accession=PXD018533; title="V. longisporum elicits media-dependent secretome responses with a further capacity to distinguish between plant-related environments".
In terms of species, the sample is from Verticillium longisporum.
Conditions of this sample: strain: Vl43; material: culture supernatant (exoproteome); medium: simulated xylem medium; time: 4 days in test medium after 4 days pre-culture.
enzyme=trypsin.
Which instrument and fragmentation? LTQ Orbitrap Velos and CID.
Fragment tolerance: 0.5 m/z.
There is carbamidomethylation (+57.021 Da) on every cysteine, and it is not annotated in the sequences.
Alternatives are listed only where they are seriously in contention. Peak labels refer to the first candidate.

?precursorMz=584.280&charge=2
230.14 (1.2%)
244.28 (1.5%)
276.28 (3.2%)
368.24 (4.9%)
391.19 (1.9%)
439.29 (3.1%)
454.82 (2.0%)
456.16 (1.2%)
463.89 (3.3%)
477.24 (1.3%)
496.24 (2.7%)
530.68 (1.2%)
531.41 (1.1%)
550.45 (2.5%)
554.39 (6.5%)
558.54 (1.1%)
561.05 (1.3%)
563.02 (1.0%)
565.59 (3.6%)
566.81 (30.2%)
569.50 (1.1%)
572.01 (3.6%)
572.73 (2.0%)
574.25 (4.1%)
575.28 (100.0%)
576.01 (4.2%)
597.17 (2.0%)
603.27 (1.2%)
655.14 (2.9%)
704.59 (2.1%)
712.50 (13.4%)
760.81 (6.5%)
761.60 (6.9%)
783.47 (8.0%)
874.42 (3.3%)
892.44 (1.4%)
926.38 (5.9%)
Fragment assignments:
| m/z | ion |
|---|---|
| 575.28 | parent-H2O++ |
| 712.50 | y6 |
| 783.47 | y7 |
| 554.39 | y4 |
| 926.38 | y8 |
| 368.24 | b3-NH3 |
| 874.42 | b8-H2O |
| 463.89 | y8++ |
| 276.28 | y2 |
| 439.29 | b4-NH3 |
| 496.24 | b5-NH3 |
Best candidate: QIE(+14.02)AGTYDEK (very likely, 90%)
Mods: methylation on E3 | Chemical formula: C50H78N12O20 | Monoisotopic mass: 1166.5455 Da | Explained intensity: 63% | Cleavages seen: 5 of 9 | Precursor neutral mass: 1166.545 Da | Stretches of unproven order: Q1-I2, G5-T6, Y7-D8, E9-K10